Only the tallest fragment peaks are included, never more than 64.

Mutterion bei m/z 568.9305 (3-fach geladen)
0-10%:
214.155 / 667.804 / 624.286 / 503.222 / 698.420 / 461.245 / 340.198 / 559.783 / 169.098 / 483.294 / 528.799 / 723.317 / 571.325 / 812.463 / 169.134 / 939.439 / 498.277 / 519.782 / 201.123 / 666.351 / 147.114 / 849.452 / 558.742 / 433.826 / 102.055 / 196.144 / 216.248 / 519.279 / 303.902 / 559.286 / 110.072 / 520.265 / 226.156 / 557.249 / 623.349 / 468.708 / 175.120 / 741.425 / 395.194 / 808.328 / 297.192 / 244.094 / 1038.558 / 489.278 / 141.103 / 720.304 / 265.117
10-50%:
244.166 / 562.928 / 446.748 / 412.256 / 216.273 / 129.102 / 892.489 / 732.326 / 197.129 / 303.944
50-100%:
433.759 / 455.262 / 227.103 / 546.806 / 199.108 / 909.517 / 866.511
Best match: QIESIETSC[Carbamidomethyl]HGC[Carbamidomethyl]RK
Confidence: very likely
Modifications: carbamidomethylation on C9 and carbamidomethylation on C12
Precursor mass error: -1.3 ppm
Backbone bonds with an ion: 6 of 13
Organism: Mus musculus
Residues the ladder does not order: Q1-I2, I5-E6, T7-H10, G11-R13
Matched peaks:
147.114 → y1
520.265 → y4
503.222 → y8++
624.286 → y10++
667.804 → y11++
732.326 → y12++
129.102 → y1-H2O
558.742 → y9-H2O++
723.317 → y12-H2O++
214.155 → a2
562.928 → p-H2O+++
102.055 → immonium E
110.072 → immonium H

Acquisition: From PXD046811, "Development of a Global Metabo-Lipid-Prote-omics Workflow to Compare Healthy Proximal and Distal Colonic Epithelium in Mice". The sample was prepared from Mus musculus. The sample: genotype: wild type; health: healthy. The digesting enzyme was trypsin. Mass spectrometer Q Exactive HF-X, fragmentation HCD.